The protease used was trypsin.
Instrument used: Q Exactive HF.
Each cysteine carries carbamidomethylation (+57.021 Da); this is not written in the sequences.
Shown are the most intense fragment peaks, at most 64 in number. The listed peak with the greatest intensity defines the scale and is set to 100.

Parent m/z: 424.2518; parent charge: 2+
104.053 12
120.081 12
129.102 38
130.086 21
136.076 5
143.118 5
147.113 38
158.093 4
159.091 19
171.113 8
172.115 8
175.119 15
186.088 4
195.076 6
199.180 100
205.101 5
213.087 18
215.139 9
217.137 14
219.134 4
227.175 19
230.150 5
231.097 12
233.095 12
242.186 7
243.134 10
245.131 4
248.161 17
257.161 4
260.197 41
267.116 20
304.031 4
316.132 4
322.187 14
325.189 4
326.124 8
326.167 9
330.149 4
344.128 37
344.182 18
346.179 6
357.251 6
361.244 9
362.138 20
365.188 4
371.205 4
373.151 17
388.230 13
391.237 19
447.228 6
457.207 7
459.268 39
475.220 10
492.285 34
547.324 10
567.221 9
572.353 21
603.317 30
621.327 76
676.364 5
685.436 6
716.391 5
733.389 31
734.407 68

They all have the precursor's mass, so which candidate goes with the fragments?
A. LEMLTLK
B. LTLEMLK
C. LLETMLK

Best fit: C
Tally of matched b and y ions: 5 for A, 5 for B and 7 for C.

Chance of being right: 99%
What each peak is:
  147.113 y_1 +K
  260.197 y_2 +L
  391.237 y_3 +M
  492.285 y_4 +T
  621.327 y_5 +E
  734.407 y_6 +L
  227.175 b_2 +LL
  129.102 y_1-H2O
  130.086 y_1-NH3
  242.186 y_2-H2O
  603.317 y_5-H2O
  199.180 a_2
  205.101 internal TM-CO
  213.087 internal ET-H2O
  215.139 internal LE-CO
  217.137 internal ML-CO
  231.097 internal ET
  233.095 internal TM
  243.134 internal LE
  245.131 internal ML
  344.128 internal ETM-H2O
  344.182 internal LET
  346.179 internal TML
  362.138 internal ETM
  475.220 internal LETM
  104.053 imm(M)
Probably mixed in: LGEWLTK (2+), giving b_2 171.113, y_2 248.161, y_3 361.244, y_4 547.324, y_5 676.364, y_6 733.389